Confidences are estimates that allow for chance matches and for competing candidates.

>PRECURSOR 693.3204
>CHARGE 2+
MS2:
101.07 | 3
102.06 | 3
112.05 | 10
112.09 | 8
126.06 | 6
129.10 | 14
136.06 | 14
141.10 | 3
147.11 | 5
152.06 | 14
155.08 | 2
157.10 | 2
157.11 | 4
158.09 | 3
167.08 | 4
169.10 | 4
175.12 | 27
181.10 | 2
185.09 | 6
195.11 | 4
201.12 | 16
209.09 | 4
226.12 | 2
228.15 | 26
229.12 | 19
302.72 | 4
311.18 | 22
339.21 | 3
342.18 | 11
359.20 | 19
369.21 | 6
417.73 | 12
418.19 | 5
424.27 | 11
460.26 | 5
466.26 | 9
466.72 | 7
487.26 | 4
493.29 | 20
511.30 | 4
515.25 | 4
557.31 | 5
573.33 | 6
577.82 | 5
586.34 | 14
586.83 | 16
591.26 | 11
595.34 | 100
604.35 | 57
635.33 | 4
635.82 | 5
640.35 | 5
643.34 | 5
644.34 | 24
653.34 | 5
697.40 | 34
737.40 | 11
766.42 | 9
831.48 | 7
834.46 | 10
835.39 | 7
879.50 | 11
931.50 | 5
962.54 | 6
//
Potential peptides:
#1 RAT(ph)LS(ph)PLQPSR	99%
Mods: phosphorylation on T3 and phosphorylation on S5
Calculated monoisotopic mass: 1384.6265 Da
Intensity explained: 32%
Backbone bonds with an ion: 5 of 10
Protein's organism: Neurospora crassa
Order not shown by the fragments: R1-A2, T3-S5, P6-L7, P9-S10
Peak labels:
  101.07 imm(Q)
  112.09 imm(R-NH3)
  157.11 y1-H2O
  158.09 y1-NH3
  175.12 y1
  228.15 b2
  311.18 b3-H3PO4
  342.18 y3-NH3
  359.20 y3
  424.27 b4-H3PO4
  487.26 y4
  591.26 b5-H3PO4
  644.34 parent-H3PO4²⁺
  697.40 y6
  766.42 y7-H3PO4
  879.50 y8-H3PO4

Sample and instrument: Sample: Neurospora crassa. Experimental condition: strain: FGSC 2489; genotype: wild type; medium: Vogel's salts, pre-grown on 2% sucrose; treatment: glucomannodextrins; dose: 2 mM; time: 2 minute; extract: IMAC phosphopeptide enrichment. Digestion enzyme: trypsin. Spectrometer: Q Exactive.